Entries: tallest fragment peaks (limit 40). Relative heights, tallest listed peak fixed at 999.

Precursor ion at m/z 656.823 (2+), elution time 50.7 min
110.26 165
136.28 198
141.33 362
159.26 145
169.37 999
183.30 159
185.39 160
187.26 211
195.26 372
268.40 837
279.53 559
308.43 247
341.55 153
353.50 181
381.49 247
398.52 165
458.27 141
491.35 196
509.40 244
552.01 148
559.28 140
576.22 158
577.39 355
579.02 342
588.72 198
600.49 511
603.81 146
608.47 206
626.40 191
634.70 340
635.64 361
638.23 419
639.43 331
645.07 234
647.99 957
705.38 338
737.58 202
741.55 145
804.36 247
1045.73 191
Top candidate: APQPDVKDEEGK
Confidence: 0.30
Also possible: none of these, 0.70
Precursor neutral mass: 1311.631 Da
Annotation: 141.33 a2, 169.37 b2, 187.26 y2-NH3, 353.50 y6++, 491.35 b5-H2O, 509.40 b5, 559.28 y5-H2O, 577.39 y5, 608.47 b6, 647.99 precursor-H2O++, 705.38 y6, 804.36 y7

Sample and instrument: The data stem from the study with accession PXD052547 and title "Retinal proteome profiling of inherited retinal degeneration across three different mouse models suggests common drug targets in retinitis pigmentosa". Organism of origin: Mus musculus. Sample details: material: retina; genotype: RhoP23H/WT heterozygous; health: retinitis pigmentosa model (autosomal dominant). Proteins were proteolysed with trypsin. Spectra were acquired by HCD fragmentation; the instrument was Orbitrap Fusion Lumos. Fragment tolerance: 0.5 m/z.